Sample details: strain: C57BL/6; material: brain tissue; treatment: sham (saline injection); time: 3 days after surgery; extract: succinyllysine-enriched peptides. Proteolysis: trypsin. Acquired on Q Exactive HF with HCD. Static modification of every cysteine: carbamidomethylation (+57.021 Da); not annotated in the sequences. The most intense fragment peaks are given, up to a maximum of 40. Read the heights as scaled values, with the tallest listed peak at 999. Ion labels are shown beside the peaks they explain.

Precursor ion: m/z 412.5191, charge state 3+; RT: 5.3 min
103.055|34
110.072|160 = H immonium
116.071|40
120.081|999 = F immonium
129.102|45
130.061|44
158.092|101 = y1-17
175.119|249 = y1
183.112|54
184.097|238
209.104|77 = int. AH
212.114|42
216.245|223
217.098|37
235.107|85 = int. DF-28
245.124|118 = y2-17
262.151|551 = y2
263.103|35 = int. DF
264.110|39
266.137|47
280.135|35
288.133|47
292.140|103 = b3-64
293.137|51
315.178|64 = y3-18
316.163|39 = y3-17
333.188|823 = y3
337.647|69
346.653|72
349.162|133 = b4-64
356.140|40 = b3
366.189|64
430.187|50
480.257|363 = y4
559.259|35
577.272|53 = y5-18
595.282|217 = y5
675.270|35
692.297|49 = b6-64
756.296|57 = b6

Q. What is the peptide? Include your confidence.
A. M[Oxidation]AHGK[Succinyl]DFASR (0.90)

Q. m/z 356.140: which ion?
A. The peak at m/z 356.140 comes from b3, that is, the first 3 residues (MAH), charge 1+.

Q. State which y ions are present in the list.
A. y1, y2, y3, y4 and y5.

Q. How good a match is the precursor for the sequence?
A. The calculated m/z is 412.5206, so the error is -3.7 ppm.